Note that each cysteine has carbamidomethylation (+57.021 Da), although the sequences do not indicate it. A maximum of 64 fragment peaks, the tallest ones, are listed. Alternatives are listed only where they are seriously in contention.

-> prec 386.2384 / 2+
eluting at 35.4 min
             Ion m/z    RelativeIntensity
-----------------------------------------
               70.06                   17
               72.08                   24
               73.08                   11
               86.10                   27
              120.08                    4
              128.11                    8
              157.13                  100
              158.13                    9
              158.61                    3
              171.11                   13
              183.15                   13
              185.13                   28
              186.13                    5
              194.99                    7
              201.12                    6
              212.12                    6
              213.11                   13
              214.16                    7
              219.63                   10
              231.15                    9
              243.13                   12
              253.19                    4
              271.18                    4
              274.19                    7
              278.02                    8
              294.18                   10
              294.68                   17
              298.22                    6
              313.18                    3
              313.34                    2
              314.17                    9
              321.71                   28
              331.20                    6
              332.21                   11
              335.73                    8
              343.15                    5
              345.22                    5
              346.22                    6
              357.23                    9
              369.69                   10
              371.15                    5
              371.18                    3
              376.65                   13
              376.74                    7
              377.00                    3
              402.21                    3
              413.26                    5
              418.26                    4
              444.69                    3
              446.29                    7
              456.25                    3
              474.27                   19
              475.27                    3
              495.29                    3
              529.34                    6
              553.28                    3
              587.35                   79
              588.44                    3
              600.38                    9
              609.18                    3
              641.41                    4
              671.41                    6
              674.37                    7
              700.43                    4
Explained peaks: 274.19: y2, 345.22: y3, 474.27: y4, 587.35: y5, 294.18: y5²⁺, 700.43: y6, 185.13: b2, 298.22: b3, 456.25: y4-H2O, 157.13: a2, 171.11: int AV, 314.17: int IEA, 72.08: immonium V, 86.10: immonium L/I
First choice: AIIEAVR
Match confidence: firm
PTMs: none; Monoisotopic mass: 770.4650 Da; Matched intensity: 48%; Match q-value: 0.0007; Source protein: Chloromuconate cycloisomerase (HFX_2660, I3R7X8); Position in protein: 168-174; Observed mass: 770.462 Da

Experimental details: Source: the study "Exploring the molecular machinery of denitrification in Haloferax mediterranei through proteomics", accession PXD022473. Source species: Haloferax mediterranei ATCC 33500. The peptides come from proteins digested with trypsin. Fragmented by CID.